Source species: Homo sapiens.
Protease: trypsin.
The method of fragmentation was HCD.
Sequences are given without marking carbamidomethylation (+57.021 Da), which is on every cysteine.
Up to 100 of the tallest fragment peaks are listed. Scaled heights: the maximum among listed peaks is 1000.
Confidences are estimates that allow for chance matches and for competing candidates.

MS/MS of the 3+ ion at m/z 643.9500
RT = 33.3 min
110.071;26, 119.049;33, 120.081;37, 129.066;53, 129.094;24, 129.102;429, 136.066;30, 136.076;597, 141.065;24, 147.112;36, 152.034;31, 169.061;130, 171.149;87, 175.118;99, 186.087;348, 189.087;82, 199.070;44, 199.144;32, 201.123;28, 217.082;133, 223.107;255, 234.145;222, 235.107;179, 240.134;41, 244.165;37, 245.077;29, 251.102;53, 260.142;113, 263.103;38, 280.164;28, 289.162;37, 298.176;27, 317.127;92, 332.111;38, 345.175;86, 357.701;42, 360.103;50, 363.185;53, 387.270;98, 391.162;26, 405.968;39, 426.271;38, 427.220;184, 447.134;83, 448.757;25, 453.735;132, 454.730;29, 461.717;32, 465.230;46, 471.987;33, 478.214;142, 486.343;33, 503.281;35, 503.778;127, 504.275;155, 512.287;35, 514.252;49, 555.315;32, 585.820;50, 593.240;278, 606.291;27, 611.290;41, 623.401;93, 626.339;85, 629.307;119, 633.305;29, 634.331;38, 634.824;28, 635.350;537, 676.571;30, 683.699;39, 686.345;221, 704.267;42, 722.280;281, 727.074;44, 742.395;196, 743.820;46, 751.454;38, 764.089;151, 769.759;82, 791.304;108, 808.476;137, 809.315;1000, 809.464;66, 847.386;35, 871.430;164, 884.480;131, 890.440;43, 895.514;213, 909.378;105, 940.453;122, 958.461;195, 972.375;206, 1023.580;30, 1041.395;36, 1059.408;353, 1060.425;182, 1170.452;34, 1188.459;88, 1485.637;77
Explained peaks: 147.112 is y1, 234.145 is y2, 363.185 is y3, 478.214 is y4, 593.240 is y5, 722.280 is y6, 809.315 is y7, 972.375 is y8, 1059.408 is y9, 1188.459 is y10, 1485.637 is y13, 186.087 is b2, 317.127 is b3, 629.307 is b6, 742.395 is b7, 871.430 is b8, 958.461 is b9, 129.102 is y1-H2O, 345.175 is y3-H2O, 704.267 is y6-H2O, 791.304 is y7-H2O, 1041.395 is y9-H2O, 1170.452 is y10-H2O, 169.061 is b2-NH3, 611.290 is b6-H2O, 940.453 is b9-H2O, 189.087 is int ES-CO, 199.070 is int ES-H2O, 201.123 is int SI, 217.082 is int ES, 223.107 is int SY-CO, 245.077 is int ED, 251.102 is int SY, 260.142 is int MK, 280.164 is int PSI-H2O, 298.176 is int PSI, 332.111 is int SED, 360.103 is int EDD, 426.271 is int KPSI, 427.220 is int PSIE, 447.134 is int SEDD, 514.252 is int PSIES, 136.076 is imm(Y)
Possible peptides:
1) GQMKPSIESYSEDDESK (high, 99%)
Modifications: none | Calculated monoisotopic mass: 1928.8310 Da | Matched intensity: 61% | Cleavages seen: 14 of 16 | Source protein: Adenomatous polyposis coli protein (APC, P25054) | Position in protein: 977-993 | Precursor neutral mass: 1928.828 Da | Residues the ladder does not order: G1-Q2, P5-S6